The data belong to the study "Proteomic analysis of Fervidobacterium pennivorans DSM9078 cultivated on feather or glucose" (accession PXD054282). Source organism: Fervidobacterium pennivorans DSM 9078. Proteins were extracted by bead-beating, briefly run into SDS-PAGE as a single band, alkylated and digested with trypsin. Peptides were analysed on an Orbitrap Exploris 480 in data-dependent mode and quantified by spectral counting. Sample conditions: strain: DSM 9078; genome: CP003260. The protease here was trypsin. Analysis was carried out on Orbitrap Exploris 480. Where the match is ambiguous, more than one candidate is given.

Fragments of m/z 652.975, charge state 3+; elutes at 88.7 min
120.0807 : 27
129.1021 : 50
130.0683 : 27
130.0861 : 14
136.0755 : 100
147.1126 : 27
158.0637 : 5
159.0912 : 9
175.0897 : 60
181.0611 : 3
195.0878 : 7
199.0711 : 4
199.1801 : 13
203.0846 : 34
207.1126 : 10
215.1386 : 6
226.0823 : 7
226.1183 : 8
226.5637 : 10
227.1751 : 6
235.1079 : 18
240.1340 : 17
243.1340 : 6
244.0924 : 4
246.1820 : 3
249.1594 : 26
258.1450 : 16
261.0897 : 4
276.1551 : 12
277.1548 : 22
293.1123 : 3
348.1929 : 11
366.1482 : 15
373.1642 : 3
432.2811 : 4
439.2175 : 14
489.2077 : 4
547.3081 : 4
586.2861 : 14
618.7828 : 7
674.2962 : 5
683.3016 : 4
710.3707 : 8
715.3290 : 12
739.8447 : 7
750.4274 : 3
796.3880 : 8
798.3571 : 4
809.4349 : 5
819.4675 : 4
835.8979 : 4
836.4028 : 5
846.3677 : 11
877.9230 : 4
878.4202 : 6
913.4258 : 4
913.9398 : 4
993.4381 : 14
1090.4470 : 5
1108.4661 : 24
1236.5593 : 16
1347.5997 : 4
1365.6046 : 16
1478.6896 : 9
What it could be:
* MAYLIEKDFMEFYEK (very strong, 99%)
Modified residues: none; Chemical formula: C92H133N17O26S2; Monoisotopic mass: 1955.9049 Da; Backbone bonds with an ion: 13 of 14; Protein's organism: Fervidobacterium pennivorans; Precursor neutral mass: 1955.903 Da; Order taken from the database: M1-A2
Assigned peaks:
120.0807  Imm-F
129.1021  y_1-H2O
130.0683  y_2-NH3^2
130.0861  y_1-NH3
136.0755  Imm-Y
147.1126  y_1
175.0897  a_2
199.1801  int. LI-CO
203.0846  b_2
207.1126  int. AY-CO
215.1386  int. IE-CO
227.1751  int. LI
235.1079  int. AY
243.1340  int. IE
249.1594  int. YL-CO
258.1450  y_2-H2O
261.0897  int. ME
276.1551  y_2
277.1548  int. YL
293.1123  int. YE
348.1929  int. AYL
366.1482  b_3
439.2175  y_3
586.2861  y_4
618.7828  y_9^2
674.2962  y_10-H2O^2
683.3016  y_10^2
715.3290  y_5
739.8447  y_11^2
796.3880  y_12^2
846.3677  y_6
877.9230  y_13^2
878.4202  y_13^2+i
993.4381  y_7
1090.4470  y_8-H2O
1108.4661  y_8
1236.5593  y_9
1347.5997  y_10-H2O
1365.6046  y_10
1478.6896  y_11